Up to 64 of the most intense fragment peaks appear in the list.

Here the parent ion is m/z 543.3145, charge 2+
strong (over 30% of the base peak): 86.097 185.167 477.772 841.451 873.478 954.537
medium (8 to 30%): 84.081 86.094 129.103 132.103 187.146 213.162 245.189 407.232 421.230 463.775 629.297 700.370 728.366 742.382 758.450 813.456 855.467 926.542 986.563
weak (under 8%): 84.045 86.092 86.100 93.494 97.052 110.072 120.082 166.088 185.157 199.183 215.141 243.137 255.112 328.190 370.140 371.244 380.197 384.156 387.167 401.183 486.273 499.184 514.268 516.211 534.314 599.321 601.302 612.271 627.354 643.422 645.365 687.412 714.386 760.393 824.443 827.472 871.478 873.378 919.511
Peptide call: VLDDRELLL (0.99)
Elemental formula: C48H84N12O16; Precursor mass error: +1.5 ppm; Bond coverage: 8 of 8; Protein: PAS domain-containing serine/threonine-protein kinase (PASK, Q96RG2); Organism: Homo sapiens
Explained peaks:
84.045	imm. E-18
86.097	imm. L/I
132.103	y1
185.167	a2
213.162	b2
215.141	EL-28 internal
243.137	EL internal
245.189	y2
328.190	b3
387.167	DDR internal
401.183	DRE internal
421.230	b7(2+)
477.772	b8(2+)
514.268	DREL internal
516.211	DDRE internal
534.314	precursor-18(2+)
599.321	b5
643.422	y5
700.370	a6
728.366	b6
758.450	y6
813.456	a7
841.451	b7
855.467	y7-18
873.478	y7
926.542	a8
954.537	b8
986.563	y8

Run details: Sample from Homo sapiens. Sample conditions: run type: fraction series; strain: SK-N-MC expressing HLA-A*02:01; material: cells; health: Ewing sarcoma; treatment: interferon gamma; dose: 100 IU/mL; time: 24 h; extract: HLA class I peptides (bb7.2 immunoprecipitation); fraction: 6. No enzymatic digestion preceded the measurement of these peptides. Note that the data were acquired on Orbitrap Fusion with HCD fragmentation.